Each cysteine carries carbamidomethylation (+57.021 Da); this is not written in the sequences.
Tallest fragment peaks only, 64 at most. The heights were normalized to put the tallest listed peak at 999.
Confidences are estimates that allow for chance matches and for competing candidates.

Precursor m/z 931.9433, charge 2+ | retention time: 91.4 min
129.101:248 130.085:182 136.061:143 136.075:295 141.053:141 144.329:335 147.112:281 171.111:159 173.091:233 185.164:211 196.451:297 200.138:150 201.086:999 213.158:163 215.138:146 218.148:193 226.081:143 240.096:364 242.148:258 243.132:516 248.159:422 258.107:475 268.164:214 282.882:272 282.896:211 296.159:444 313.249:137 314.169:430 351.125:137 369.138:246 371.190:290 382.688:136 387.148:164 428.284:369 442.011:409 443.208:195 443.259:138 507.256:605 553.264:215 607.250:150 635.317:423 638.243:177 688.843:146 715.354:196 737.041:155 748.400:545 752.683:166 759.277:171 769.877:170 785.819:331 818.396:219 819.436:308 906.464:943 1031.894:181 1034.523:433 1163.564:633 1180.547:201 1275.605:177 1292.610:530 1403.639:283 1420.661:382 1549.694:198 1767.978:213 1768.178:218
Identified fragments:
y1-H2O+ 129.101
y1-NH3+ 130.085
y1+ 147.112
a2+ 173.091
b2+ 201.086
internal LE-CO 215.138
internal EQ-H2O 240.096
internal LQ 242.148
internal LE 243.132
y2+ 248.159
internal EQ 258.107
b3-H2O+ 296.159
b3+ 314.169
internal EQE-H2O 369.138
internal LEQ 371.190
internal EQE 387.148
b4+ 443.208
y4+ 507.256
b5-H2O+ 553.264
y5+ 635.317
y6+ 748.400
y7+ 819.436
y8+ 906.464
y9+ 1034.523
y10+ 1163.564
y11+ 1292.610
y12-NH3+ 1403.639
y12+ 1420.661
y13+ 1549.694
ID: EALEQEEQSALQCVTK
Confidence in the match: near certain
Lower-ranked matches: none
Modifications: only the fixed ones | Chemical formula: C76H127N21O31S | Precursor mass error: -0.4 ppm | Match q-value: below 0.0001 | From protein: Si:dkey-29p10.4 (si:dkey-29p10.4, A0A671X430) | Measured neutral mass: 1861.872 Da | Order not shown by the fragments: E1-A2, C13-V14

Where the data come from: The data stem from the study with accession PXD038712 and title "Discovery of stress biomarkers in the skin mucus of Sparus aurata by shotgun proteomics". The material is from Sparus aurata. Recorded for this sample: material: skin mucus; treatment: hypoxia. Proteins were proteolysed with trypsin. Instrument | Q Exactive.